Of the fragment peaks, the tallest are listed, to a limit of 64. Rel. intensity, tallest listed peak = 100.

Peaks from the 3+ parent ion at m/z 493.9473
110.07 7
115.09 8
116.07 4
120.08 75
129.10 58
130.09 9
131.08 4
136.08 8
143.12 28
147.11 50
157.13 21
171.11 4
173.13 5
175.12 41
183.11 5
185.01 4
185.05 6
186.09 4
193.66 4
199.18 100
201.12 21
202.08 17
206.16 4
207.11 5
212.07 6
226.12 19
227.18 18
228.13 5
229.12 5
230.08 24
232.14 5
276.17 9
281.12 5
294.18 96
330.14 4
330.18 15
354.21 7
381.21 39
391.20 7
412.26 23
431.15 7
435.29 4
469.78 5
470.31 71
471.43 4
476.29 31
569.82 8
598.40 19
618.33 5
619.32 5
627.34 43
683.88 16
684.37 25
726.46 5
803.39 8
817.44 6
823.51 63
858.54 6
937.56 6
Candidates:
1. ILDNSNPQKPVVR (99%)
Calculated monoisotopic mass: 1478.8205 Da | Error: -0.3 ppm | Intensity explained: 39% | Bonds covered: 9 of 12 | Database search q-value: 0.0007 | Neutral mass: 1478.820 Da | Stretches of unproven order: N4-S5, P10-V12
Identified fragments:
- y_1 +R, 175.12
- y_4 +PVV, 470.31
- y_5 +K, 598.40
- y_6 +Q, 726.46
- y_7 +P, 823.51
- y_7²⁺, 412.26
- y_8 +N, 937.56
- y_10²⁺ +NS, 569.82
- y_11²⁺ +D, 627.34
- y_12²⁺ +L, 683.88
- b_2 +IL, 227.18
- y_11-H2O²⁺, 618.33
- a_2, 199.18
- internal PQK, 354.21
- internal DNSN, 431.15

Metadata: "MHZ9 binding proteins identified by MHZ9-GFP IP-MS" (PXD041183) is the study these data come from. The specimen is from Oryza sativa. Proteins were proteolysed with trypsin. Data acquired on Q Exactive.